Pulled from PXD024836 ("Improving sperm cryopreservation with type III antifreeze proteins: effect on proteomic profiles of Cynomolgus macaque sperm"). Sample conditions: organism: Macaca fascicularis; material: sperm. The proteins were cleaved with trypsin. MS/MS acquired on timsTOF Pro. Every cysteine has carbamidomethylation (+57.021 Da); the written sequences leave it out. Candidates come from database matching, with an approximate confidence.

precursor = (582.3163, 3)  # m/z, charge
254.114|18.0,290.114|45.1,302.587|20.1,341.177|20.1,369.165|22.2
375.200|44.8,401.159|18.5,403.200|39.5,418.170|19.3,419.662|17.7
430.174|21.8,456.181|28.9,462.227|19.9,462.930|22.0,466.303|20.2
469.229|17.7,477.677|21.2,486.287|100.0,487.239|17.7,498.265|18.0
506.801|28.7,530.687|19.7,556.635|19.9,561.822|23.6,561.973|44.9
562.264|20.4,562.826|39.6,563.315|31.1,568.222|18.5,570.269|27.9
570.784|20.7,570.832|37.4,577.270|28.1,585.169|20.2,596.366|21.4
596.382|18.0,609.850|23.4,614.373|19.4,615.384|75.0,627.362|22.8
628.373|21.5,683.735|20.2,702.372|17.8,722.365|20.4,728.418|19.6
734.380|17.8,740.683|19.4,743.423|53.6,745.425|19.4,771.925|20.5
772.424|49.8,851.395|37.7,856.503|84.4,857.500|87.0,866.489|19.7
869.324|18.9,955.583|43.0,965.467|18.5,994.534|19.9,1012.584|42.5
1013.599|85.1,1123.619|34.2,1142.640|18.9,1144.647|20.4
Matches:
1) TTSAMLQGVLEKPLEK: 0.99
Bonds covered: 10 of 15; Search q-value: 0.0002; Peptide ends: one end was not made by the enzyme; Residues whose order the peaks leave open: A4-M5, P13-K16
What each peak is: SAM internal at 290.114 | SAML internal at 403.200 | y_4 at 486.287 | y_9++ at 506.801 | y_10-H2O++ at 561.822 | y_10++ at 570.832 | y_5-H2O at 596.382 | y_5 at 614.373 | y_11++ at 627.362 | y_13++ at 728.418 | y_6 at 743.423 | y_14++ at 771.925 | y_7 at 856.503 | y_7 13C at 857.500 | y_8 at 955.583 | y_9 at 1012.584 | y_10-NH3 at 1123.619